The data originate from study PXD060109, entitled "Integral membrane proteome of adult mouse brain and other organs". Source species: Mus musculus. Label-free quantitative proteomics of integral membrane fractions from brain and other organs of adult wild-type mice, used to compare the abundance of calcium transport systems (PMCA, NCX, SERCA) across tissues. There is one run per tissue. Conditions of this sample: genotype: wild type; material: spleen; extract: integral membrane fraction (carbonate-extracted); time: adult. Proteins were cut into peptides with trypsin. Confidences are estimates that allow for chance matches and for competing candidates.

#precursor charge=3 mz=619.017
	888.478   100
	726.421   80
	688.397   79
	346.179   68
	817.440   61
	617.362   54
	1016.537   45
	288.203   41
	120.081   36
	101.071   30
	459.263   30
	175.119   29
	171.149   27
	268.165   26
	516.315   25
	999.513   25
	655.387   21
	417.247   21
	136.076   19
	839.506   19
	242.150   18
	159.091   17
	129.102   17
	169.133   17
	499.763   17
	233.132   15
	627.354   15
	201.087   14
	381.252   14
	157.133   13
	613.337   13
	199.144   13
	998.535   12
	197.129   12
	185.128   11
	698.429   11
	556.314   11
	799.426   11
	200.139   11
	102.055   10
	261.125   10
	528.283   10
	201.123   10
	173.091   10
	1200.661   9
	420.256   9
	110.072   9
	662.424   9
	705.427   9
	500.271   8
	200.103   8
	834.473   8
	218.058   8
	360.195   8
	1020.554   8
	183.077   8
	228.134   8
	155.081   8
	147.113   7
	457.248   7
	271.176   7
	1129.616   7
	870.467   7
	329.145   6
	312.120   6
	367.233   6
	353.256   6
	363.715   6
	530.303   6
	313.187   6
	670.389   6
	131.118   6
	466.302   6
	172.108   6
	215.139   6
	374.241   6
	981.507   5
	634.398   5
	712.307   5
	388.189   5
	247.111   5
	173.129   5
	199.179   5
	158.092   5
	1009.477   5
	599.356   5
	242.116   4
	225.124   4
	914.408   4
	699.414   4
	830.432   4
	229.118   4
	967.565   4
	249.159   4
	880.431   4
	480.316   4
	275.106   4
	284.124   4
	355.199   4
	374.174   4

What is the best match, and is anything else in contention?
VVM(+15.99)LPVAIQAEATVELR
Posterior probability: 99%

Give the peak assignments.
y1 175.12
y2 288.20
y3 417.25
y4 516.32
y5 617.36
y6 688.40
y7 817.44
y8 888.48
y9 1016.54
y10 1129.62
y11 1200.66
b2 199.14
b3 346.18
b4 459.26
b5 556.31
b6 655.39
b7 726.42
b8 839.51
b9 967.57
y1-NH3 158.09
y2-NH3 271.18
y5-H2O 599.36
y6-H2O 670.39
y7-H2O 799.43
y8-H2O 870.47
y9-H2O 998.54
y9-NH3 999.51
y9-H2O 2+ 499.76
b7-CH4SO 662.42
a2 171.15
a7 698.43
p-NH3 3+ 613.34
int(AT-H2O) 155.08
int(AI-CO) 157.13
int(PV-CO) 169.13
int(QA-CO) 172.11
int(AT) 173.09
int(TV-CO) 173.13
int(AE-H2O) 183.08
int(AI) 185.13
int(PV) 197.13
int(QA) 200.10
int(AE) 201.09
int(TV) 201.12
int(VE) 229.12
int(M(+15.99)L-CO) 233.13
int(IQ) 242.15
int(VM(+15.99)) 247.11
int(M(+15.99)L) 261.13
int(PVA) 268.17
int(AIQ) 313.19
int(QAE) 329.15
int(VM(+15.99)L) 360.20
int(LPVA) 381.25
int(VM(+15.99)LP) 457.25
imm Q 101.07
imm E 102.06

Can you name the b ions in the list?
b2, b3, b4, b5, b6, b7, b8 and b9.

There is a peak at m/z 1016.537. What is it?
mz=1016.537; ion=y9; description=the last 9 residues (QAEATVELR), charge 1+

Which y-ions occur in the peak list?
y1, y2, y3, y4, y5, y6, y7, y8, y9, y10 and y11.

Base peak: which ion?
The ion y8 gives the peak at m/z 888.478; it corresponds to the last 8 residues (AEATVELR), charge 1+.